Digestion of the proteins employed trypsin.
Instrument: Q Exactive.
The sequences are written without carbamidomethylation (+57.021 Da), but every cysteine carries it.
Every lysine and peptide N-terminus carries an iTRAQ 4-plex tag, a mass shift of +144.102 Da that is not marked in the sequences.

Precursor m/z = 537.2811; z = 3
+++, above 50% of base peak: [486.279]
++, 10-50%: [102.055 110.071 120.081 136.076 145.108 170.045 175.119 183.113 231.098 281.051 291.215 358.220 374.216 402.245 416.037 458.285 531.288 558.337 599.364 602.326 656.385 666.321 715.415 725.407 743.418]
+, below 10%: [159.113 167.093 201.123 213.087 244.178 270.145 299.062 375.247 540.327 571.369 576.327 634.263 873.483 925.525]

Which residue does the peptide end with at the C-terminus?
R = arginine.

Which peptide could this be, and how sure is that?
TQYEQTLAELNR
P(correct): 99%
Runners-up: n/a

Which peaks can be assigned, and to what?
102.06 (imm. E) | 136.08 (imm. Y) | 145.11 (tag ion) | 175.12 (y1) | 374.22 (b2) | 402.25 (y3) | 531.29 (y4) | 602.33 (y5) | 666.32 (b4) | 715.42 (y6)